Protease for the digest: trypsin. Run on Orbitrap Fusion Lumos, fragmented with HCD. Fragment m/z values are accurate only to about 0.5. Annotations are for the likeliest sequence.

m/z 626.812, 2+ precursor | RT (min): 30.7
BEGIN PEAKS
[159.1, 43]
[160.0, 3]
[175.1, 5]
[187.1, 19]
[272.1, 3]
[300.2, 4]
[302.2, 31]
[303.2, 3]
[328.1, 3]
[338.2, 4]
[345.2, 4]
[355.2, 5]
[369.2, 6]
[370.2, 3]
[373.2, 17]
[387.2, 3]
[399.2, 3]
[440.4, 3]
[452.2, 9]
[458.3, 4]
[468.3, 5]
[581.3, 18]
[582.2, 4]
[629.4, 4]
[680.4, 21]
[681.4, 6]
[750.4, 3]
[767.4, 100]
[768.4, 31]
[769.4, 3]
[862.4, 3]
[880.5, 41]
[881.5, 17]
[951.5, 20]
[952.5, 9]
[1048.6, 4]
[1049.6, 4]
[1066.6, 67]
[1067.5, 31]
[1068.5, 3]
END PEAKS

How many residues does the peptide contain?
The peptide is 11 residues long.

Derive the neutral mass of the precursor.
1251.609 Da [(m/z − 1.00728) × 2].

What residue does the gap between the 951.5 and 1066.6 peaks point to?
That is a gap of 115.1, so it matches aspartate (D) (residue mass 115.0).

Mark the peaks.
159.1	a(2)
175.1	y(1)
187.1	b(2)
302.2	b(3)
338.2	y(2)
345.2	a(4)
355.2	b(4)-H2O
373.2	b(4)
452.2	y(3)
458.3	a(5)
468.3	b(5)-H2O
581.3	y(4)
582.2	y(4) isotope
680.4	y(5)
681.4	y(5) isotope
750.4	y(6)-NH3
767.4	y(6)
768.4	y(6) isotope
862.4	y(7)-H2O
880.5	y(7)
881.5	y(7) isotope
951.5	y(8)
952.5	y(8) isotope
1048.6	y(9)-H2O
1049.6	y(9)-NH3
1066.6	y(9)
1067.5	y(9) isotope

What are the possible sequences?
SVDALSVENYR - secure

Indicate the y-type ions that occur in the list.
y1, y2, y3, y4, y5, y6, y7, y8 and y9.

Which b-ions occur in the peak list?
b2, b3 and b4.

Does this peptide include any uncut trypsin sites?
None present.